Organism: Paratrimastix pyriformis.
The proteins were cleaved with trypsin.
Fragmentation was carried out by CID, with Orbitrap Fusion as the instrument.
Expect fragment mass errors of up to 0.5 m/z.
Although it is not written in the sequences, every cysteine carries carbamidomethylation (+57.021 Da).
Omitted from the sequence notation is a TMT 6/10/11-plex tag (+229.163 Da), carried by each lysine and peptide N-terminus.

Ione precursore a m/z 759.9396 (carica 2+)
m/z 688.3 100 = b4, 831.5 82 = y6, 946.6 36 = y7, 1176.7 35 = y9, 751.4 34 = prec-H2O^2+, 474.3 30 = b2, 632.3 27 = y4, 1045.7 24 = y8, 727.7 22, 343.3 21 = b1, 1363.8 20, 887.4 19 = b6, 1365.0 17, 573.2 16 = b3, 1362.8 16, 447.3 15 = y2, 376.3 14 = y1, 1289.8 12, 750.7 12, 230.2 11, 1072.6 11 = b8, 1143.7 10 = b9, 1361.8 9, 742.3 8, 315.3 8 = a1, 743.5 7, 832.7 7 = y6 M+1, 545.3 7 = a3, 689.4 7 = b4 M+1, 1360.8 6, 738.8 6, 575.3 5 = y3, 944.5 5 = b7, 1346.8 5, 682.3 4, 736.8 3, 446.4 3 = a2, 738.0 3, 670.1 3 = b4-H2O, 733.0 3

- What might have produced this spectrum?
  LMVDAQGQAK, confident, 99%

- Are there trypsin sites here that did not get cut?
  Missed cleavages: none.

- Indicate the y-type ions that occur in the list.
  y1, y2, y3, y4, y6, y7, y8 and y9.